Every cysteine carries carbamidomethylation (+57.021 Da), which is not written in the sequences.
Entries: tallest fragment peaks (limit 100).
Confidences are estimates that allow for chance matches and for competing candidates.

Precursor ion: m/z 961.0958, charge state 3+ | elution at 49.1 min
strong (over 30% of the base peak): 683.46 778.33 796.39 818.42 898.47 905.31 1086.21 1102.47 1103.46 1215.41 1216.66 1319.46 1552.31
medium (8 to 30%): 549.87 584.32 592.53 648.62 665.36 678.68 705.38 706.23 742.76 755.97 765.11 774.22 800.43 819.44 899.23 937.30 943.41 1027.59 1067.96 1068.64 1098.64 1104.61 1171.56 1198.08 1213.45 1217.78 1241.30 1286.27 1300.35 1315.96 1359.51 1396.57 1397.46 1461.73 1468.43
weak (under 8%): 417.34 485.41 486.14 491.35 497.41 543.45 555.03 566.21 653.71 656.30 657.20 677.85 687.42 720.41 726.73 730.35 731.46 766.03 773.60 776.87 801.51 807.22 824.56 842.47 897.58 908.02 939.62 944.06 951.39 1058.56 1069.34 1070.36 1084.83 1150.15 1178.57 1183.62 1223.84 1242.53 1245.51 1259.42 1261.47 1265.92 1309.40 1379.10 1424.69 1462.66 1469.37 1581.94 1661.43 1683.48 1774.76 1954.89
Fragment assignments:
| m/z | ion |
|---|---|
| 549.87 | y9²⁺ |
| 742.76 | y13²⁺ |
| 765.11 | y6 |
| 766.03 | y6 13C |
| 842.47 | b7 |
| 898.47 | y16²⁺ |
| 937.30 | b8-H2O |
| 1084.83 | y19²⁺ |
| 1086.21 | b9 |
| 1183.62 | b10 |
| 1198.08 | b21²⁺ |
| 1213.45 | y10 |
| 1259.42 | y22²⁺ |
| 1300.35 | y11 |
| 1315.96 | y23²⁺ |
| 1319.46 | b23²⁺ |
| 1396.57 | y12-NH3 |
| 1397.46 | b12 |
| 1468.43 | b13 |
| 1469.37 | b13 13C |
Top candidate: YSIADYELMPTIAISDADM(ox)M(ox)MDQPK, about even or YSIADYELMPTIAISDADM(ox)MM(ox)DQPK, about even or YSIADYELMPTIAISDADMM(ox)M(ox)DQPK, less likely
These differ only in where the modification sits.
Measured neutral mass: 2880.266 Da

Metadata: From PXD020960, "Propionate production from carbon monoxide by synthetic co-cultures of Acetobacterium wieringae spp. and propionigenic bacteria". Organisms in this study: Acetobacterium wieringae and Anaerotignum neopropionicum DSM 3847. Proteins were proteolysed with trypsin. Measured on LTQ Orbitrap (CID). Fragment masses are of low resolution, good to about 0.5 m/z.